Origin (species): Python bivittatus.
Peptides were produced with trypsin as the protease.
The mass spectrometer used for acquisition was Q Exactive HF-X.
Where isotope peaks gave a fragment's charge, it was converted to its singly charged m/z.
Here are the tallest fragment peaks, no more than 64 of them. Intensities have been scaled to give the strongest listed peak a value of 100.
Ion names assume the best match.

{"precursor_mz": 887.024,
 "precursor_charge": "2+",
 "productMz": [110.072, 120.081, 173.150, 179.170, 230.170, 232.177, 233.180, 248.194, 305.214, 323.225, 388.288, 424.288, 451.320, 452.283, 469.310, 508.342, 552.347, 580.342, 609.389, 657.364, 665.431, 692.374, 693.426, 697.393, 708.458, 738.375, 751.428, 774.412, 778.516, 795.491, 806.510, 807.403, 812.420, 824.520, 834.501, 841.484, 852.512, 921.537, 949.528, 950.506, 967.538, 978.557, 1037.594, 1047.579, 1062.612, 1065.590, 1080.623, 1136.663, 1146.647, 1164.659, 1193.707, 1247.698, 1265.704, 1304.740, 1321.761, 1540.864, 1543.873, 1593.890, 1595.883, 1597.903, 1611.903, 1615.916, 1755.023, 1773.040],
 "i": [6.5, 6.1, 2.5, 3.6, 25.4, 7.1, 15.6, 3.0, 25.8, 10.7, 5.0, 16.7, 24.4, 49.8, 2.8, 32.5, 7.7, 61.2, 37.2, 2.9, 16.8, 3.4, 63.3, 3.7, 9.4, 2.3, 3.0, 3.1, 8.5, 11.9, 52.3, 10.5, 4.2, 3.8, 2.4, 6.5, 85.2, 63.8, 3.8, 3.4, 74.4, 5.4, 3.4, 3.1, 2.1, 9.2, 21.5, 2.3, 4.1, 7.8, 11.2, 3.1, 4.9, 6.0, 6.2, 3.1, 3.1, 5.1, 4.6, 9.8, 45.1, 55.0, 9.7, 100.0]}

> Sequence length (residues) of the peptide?
A total of 11 residues.

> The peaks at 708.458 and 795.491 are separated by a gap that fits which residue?
The observed gap, 87.033, agrees with the residue mass of serine (S), 87.032.

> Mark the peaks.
{"451.320": "y1", "508.342": "y2", "609.389": "y3", "708.458": "y4", "795.491": "y5", "852.512": "y6", "967.538": "y7", "1080.623": "y8", "1193.707": "y9", "1321.761": "y10", "452.283": "b1", "580.342": "b2", "693.426": "b3", "806.510": "b4", "921.537": "b5", "978.557": "b6", "1065.590": "b7", "1164.659": "b8", "1265.704": "b9", "834.501": "y6-H2O", "949.528": "y7-H2O", "950.506": "y7-NH3", "1062.612": "y8-H2O", "1047.579": "b7-H2O", "1146.647": "b8-H2O", "1247.698": "b9-H2O", "424.288": "a1", "552.347": "a2", "665.431": "a3", "778.516": "a4", "1037.594": "a7", "1136.663": "a8", "1773.040": "precursor", "120.081": "immonium F", "305.214": "whole tag"}

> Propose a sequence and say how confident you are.
[TMTpro]-FQLLN[Deamidated]GSVTGK[TMTpro] (almost certain)

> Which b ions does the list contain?
b1, b2, b3, b4, b5, b6, b7, b8 and b9.